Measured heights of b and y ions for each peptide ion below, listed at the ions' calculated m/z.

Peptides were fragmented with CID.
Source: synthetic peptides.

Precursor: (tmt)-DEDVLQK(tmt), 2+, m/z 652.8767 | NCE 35
345.197	669	b1
358.747	10	y4++
376.276	270	y1
474.240	150	b2
504.334	230	y2
589.267	999	b3
617.418	300	y3
688.335	210	b4
716.487	769	y4
801.419	190	b5
831.514	200	y5
929.478	190	b6
960.556	689	y6

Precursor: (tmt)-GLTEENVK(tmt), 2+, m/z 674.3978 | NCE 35
287.192	420	b1
376.276	999	y1
400.276	460	b2
474.764	40	y6++
475.344	330	y2
501.323	370	b3
531.306	10	y7++
589.387	939	y3
630.366	819	b4
718.430	759	y4
759.409	789	b5
847.472	500	y5
873.452	819	b6
948.520	999	y6
972.520	789	b7
1061.604	380	y7

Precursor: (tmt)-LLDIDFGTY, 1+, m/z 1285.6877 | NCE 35
456.338	70	b2
571.365	549	b3
684.449	170	b4
799.476	999	b5
946.545	350	b6
1003.566	260	b7
1104.614	290	b8

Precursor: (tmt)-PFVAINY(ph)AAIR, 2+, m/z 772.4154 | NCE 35
288.203	60	y2
359.240	50	y3
430.277	40	y4
474.291	490	b2
573.360	639	b3
644.397	460	b4
673.307	90	y5
757.481	320	b5
787.350	260	y6
871.524	160	b6
900.434	360	y7
971.471	999	y8
1070.539	320	y9
1114.554	60	b7
1185.591	120	b8
1217.608	120	y10
1256.628	260	b9
1369.712	310	b10

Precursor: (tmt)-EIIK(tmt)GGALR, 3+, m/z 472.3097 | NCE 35
175.119	150	y1
288.203	70	y2
359.240	160	y3
416.262	70	y4
500.334	40	b5++
528.858	280	y8++
564.363	999	b7++
585.381	50	b3
620.905	599	b8++

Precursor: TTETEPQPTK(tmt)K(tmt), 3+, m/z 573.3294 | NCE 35
203.103	40	b2
332.145	60	b3
367.270	30	y2++
376.276	100	y1
417.794	10	y3++
433.193	70	b4
466.321	929	y4++
530.350	120	y5++
562.235	480	b5
578.876	999	y6++
643.398	310	y7++
659.288	10	b6
671.856	90	b10++
693.922	639	y8++
733.534	20	y2
758.443	559	y9++
787.347	80	b7
931.634	170	y4

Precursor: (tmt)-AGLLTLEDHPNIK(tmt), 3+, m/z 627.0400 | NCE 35
301.207	10	b1
350.731	170	y4++
358.229	20	b2
376.276	180	y1
419.261	90	y5++
471.313	50	b3
476.774	130	y6++
489.360	120	y2
541.296	20	y7++
584.397	80	b4
590.332	350	b9++
597.838	20	y8++
603.403	170	y3
648.361	20	y9++
685.445	90	b5
695.880	60	b11++
700.456	999	y4
704.904	20	y10++
752.422	60	b12++
761.446	10	y11++
789.956	40	y12++
798.529	60	b6
837.514	20	y5
927.571	180	b7
952.541	20	y6
1042.598	450	b8
1081.584	10	y7
1179.657	80	b9

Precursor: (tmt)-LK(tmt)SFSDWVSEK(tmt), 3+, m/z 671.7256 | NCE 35
343.254	10	b1
350.760	20	b2++
376.276	90	y1
394.276	20	b3++
467.810	40	b4++
505.318	60	y2
511.326	50	b5++
568.839	999	b6++
592.350	400	y3
661.879	140	b7++
691.419	130	y4
711.413	360	b8++
754.929	70	b9++
819.451	70	b10++
835.961	50	y10++
877.498	370	y5
992.525	30	y6
1079.557	30	y7
1136.672	30	b6

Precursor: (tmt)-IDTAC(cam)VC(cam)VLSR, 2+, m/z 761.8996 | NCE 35
262.151	20	y2
317.671	10	y5++
343.254	230	b1
375.235	40	y3
447.220	10	y7++
458.281	939	b2
474.303	90	y4
559.329	140	b3
590.776	10	y10++
630.366	170	b4
634.334	140	y5
733.403	130	y6
790.397	180	b5
889.465	210	b6
893.433	170	y7
964.470	200	y8
1049.496	180	b7
1065.518	999	y9
1148.564	250	b8
1180.545	589	y10
1261.648	150	b9
1348.680	150	b10

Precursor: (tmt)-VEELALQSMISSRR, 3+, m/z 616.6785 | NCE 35
175.119	62	y1
253.146	21	y4++
309.688	21	y5++
329.239	93	b1
331.220	31	y2
375.208	72	y6++
418.252	103	y3
458.281	185	b2
482.753	93	y8++
505.284	155	y4
539.295	155	y9++
574.814	175	y10++
587.324	443	b3
631.356	350	y11++
695.877	278	y12++
700.408	422	b4
749.409	134	y6
760.398	309	y13++
771.445	999	b5
836.441	288	y7
837.458	947	b13++
884.529	319	b6
964.499	31	y8
1012.588	62	b7
1077.583	103	y9
1099.620	41	b8
1343.744	10	b10

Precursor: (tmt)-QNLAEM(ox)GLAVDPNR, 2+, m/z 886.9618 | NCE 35
386.215	999	y3
472.272	43	b2
501.242	43	y4
585.356	87	b3
656.393	87	b4
988.488	43	y9
1102.576	43	b8
1272.682	87	b10
1387.709	869	b11

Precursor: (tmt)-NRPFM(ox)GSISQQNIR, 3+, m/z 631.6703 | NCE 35
575.288	500	y10++
745.395	999	y6
746.382	500	b11++
803.404	999	b12++
859.946	500	b13++

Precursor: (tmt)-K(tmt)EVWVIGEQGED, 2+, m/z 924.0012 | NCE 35
448.167	80	y4
577.210	20	y5
587.428	100	b1
607.389	699	b6++
634.231	60	y6
635.900	260	b7++
700.421	649	b8++
716.471	220	b2
747.316	220	y7
764.450	859	b9++
792.961	350	b10++
815.539	330	b3
846.384	140	y8
857.482	999	b11++
1001.618	470	b4
1032.463	80	y9
1100.687	789	b5
1131.532	10	y10
1213.771	729	b6
1270.792	130	b7
1399.835	230	b8

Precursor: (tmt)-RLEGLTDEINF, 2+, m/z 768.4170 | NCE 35
280.129	30	y2
386.271	20	b1
450.279	30	b6++
499.355	30	b2
507.793	420	b7++
572.314	430	b8++
628.398	240	b3
637.283	50	y5
685.878	999	b10++
738.330	40	y6
798.503	40	b5
899.551	20	b6
908.436	50	y8
1014.578	100	b7
1037.479	20	y9
1143.621	80	b8
1256.705	80	b9